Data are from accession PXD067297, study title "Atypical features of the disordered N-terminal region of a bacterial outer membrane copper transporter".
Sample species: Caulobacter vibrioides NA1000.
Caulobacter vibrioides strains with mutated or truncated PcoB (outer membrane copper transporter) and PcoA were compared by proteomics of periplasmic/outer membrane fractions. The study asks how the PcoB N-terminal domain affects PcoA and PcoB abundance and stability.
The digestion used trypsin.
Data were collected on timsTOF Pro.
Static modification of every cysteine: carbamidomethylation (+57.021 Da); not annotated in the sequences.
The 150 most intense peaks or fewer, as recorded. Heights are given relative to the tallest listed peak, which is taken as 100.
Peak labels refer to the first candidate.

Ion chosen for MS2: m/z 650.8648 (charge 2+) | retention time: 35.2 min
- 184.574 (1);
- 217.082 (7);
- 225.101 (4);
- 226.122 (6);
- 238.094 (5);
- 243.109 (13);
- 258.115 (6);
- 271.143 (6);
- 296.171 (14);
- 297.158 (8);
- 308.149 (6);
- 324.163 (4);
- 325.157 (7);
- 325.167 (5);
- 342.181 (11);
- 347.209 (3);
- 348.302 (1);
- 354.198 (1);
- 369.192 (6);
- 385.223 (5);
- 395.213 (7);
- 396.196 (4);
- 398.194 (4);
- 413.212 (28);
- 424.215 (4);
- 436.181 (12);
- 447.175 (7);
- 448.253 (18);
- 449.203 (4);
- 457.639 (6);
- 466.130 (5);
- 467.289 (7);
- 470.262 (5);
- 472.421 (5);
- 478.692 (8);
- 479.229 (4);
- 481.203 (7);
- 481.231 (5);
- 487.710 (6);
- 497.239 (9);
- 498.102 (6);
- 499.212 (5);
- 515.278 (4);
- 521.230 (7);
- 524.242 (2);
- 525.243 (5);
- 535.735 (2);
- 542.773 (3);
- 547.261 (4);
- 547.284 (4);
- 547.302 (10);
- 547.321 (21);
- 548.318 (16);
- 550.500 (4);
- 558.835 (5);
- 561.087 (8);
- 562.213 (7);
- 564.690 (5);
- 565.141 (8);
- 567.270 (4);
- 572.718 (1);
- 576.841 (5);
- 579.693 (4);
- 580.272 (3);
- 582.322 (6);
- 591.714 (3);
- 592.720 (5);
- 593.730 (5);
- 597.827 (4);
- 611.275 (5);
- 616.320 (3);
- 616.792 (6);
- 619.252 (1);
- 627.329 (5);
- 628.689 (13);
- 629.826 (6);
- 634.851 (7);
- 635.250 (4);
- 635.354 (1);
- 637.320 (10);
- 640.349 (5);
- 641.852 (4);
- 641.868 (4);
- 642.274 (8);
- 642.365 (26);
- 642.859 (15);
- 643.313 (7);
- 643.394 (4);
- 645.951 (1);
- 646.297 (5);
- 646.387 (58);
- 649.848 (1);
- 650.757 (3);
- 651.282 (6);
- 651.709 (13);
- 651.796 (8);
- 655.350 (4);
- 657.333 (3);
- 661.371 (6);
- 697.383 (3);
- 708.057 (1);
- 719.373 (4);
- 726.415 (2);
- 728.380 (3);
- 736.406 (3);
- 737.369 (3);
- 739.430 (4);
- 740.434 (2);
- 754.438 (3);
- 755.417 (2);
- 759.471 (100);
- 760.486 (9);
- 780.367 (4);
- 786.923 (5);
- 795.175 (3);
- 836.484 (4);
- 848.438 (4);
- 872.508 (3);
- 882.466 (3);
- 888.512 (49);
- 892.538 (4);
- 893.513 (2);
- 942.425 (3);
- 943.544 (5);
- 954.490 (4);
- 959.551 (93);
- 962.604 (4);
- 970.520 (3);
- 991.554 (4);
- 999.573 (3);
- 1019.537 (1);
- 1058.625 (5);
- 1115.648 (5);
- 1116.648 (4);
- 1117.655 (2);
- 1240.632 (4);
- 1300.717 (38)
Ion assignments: 759.47 y7 | 959.55 y9 | 646.39 y6 | 888.51 y8 | 1300.72 p | 413.21 b5 | 642.37 p-NH3(2+) | 547.32 y5 | 448.25 y4 | 243.11 b3 | 342.18 b4 | 637.32 b7-H2O | 325.16 b4-NH3 | 271.14 NGV internal | 385.22 a5 | 1115.65 y11 | 1058.63 y10 | 324.16 b4-H2O | 1116.65 y11+i | 396.20 b5-NH3 | 641.85 p-H2O(2+) | 655.35 b7 | 225.10 b3-H2O | 736.41 b8-H2O | 347.21 y3 | 1117.66 y11+2i | 524.24 b6-H2O
What it could be:
  ANGVAELVVTATR (firm, 99%)
Chemical formula: C55H97N17O19
Monoisotopic mass: 1299.7147 Da
Share of listed intensity explained: 49%
Bonds covered: 9 of 12
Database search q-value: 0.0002
Species: Caulobacter vibrioides
Order not shown by the fragments: A1-N2, A11-R13